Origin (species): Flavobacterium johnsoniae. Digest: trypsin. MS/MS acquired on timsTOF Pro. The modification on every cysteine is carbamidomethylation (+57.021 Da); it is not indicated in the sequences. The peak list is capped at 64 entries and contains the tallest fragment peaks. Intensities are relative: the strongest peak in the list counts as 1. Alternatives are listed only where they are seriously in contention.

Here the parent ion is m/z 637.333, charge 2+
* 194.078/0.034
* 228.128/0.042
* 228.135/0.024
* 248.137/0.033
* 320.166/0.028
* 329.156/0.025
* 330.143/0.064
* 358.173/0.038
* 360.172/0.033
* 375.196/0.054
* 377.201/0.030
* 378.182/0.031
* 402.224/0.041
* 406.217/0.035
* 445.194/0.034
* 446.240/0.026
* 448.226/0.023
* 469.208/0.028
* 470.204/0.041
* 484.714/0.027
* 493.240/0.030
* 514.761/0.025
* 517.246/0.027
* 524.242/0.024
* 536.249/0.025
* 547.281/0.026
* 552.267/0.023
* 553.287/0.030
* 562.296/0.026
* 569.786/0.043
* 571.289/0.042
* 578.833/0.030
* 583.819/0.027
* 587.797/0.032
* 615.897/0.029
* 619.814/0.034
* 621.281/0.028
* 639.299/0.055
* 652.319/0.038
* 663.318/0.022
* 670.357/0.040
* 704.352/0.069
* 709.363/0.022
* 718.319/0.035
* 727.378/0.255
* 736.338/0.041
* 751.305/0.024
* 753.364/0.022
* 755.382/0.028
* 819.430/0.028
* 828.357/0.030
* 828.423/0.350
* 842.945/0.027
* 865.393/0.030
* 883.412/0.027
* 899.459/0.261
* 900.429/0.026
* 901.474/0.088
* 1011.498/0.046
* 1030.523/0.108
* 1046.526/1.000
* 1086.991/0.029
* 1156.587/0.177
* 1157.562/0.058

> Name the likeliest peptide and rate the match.
1. VQFATGVNYFK (prob. 0.99)

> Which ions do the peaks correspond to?
y9 1046.526, y7 828.423, y8 899.459, y6 727.378, y10-H2O 1156.587, y10-NH3 1157.562, b3 375.196, y4 571.289, y5 670.357, b3-NH3 358.173, y10++ 587.797, b5 547.281, b4 446.240, y9-H2O++ 514.761, b2 228.135

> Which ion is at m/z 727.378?
You are looking at y6 at m/z 727.378, which corresponds to the last 6 residues (GVNYFK), charge 1+.

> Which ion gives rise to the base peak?
m/z 1046.526 = y9; the last 9 residues (FATGVNYFK), charge 1+.

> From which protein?
DUF4861 domain-containing protein (Fjoh_3122, A5FF84), residues 188 to 198.

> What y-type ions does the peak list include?
y4, y5, y6, y7, y8, y9 and y10.